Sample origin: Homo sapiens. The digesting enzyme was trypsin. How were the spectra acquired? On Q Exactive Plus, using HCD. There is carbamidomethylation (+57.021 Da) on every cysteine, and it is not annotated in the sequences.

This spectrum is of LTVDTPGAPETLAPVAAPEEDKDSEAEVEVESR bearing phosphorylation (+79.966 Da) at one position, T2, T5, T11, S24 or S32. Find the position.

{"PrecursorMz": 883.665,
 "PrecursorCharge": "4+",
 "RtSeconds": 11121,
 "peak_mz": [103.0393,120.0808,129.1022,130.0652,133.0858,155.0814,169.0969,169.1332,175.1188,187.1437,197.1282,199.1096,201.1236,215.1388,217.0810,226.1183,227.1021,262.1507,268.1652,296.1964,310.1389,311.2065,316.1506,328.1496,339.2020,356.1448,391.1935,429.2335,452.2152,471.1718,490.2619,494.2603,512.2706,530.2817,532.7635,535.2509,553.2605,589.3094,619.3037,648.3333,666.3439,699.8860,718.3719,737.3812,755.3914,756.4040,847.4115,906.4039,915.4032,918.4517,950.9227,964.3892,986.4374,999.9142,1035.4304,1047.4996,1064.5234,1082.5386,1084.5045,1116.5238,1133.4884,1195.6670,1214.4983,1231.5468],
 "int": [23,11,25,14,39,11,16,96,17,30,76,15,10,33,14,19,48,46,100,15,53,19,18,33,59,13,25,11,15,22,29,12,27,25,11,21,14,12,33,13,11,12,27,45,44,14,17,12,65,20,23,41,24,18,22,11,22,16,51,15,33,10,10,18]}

The ions y2 at 262.1507, y4 at 490.2619 and y5 at 619.3037 fit S24 and not S32. The observation of y16^2 at 964.3892, y18^2 at 1035.4304 and y20^2 at 1133.4884 is consistent with S24 and inconsistent with T11. It is S24, and not T5, that fits b8 at 755.3914, y16^2 at 964.3892 and y20^2 at 1133.4884. Site: S24. Peptide: LTVDTPGAPETLAPVAAPEEDKDS(ph)EAEVEVESR.

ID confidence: 0.99
Fragment assignments:
175.1188  y1 +R
262.1507  y2 +S
391.1935  y3 +E
490.2619  y4 +V
619.3037  y5 +E
718.3719  y6 +V
847.4115  y7 +E
918.4517  y8 +A
1047.4996  y9 +E
1214.4983  y10 +S(ph)
964.3892  y16^2
999.9142  y17^2 +A
1035.4304  y18^2 +A
1133.4884  y20^2 +PV
215.1388  b2 +LT
429.2335  b4 +VD
530.2817  b5 +T
755.3914  b8 +PGA
1082.5386  b11 +PET
1116.5238  y10-98
1231.5468  y11-98
915.4032  y16-98^2
950.9227  y17-98^2
986.4374  y18-98^2
1084.5045  y20-98^2
197.1282  b2-18
296.1964  b3-18
512.2706  b5-18
666.3439  b7-18
737.3812  b8-18
1064.5234  b11-18
187.1437  a2
155.0814  int(PG)
169.0969  int(AP)
199.1096  int(TP)
201.1236  int(TV)
217.0810  int(DT)
226.1183  int(PGA)
227.1021  int(PE)
268.1652  int(APV)
310.1389  int(PET-18)
316.1506  int(TVD)
328.1496  int(PET)
339.2020  int(APVA)
356.1448  int(PEE)
452.2152  int(PGAPE)
471.1718  int(PEED)
553.2605  int(PGAPET)